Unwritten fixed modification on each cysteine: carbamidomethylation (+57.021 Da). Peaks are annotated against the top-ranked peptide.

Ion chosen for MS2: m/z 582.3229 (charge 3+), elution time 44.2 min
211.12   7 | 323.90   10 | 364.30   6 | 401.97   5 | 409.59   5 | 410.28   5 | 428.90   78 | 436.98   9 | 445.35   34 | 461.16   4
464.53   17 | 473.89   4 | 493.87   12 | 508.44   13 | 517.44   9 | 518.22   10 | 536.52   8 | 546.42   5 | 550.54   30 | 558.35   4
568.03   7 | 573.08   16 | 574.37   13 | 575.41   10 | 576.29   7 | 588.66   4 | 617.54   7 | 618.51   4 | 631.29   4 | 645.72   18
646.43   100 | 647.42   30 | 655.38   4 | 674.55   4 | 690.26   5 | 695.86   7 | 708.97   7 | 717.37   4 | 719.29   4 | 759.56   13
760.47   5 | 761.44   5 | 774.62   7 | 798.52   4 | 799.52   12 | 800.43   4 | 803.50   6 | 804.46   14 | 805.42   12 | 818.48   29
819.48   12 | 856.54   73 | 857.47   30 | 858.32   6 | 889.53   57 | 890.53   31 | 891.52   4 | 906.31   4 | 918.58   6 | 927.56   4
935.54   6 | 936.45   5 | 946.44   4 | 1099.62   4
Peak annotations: y6 646.43; y6 2+ 323.90; y7 759.56; y8 856.54; y8 2+ 428.90; y9 927.56; y9 2+ 464.53; y11 2+ 574.37; b6 655.38; b7 818.48; b8 889.53; b8 2+ 445.35; b9 2+ 493.87; b10 1099.62; b10 2+ 550.54; y6 iso1 647.42; y7 iso1 760.47; b7 iso1 819.48; y8 iso1 857.47; b8 iso1 890.53
Candidate sequences:
#1 KIQDLGYAPLPTDVSK (secure, 99%)
Mass error: +3.5 ppm
Matched intensity: 66%
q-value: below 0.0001
Precursor neutral mass: 1743.947 Da
Order taken from the database: K1-L5, P11-K16

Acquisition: Organism of origin: Cutibacterium granulosum DSM 20700. Enzymatic digestion was performed using trypsin. Mass spectrometer: Orbitrap Fusion Lumos. Fragmentation method: CID. MS2 resolution: low (0.5 m/z tolerance).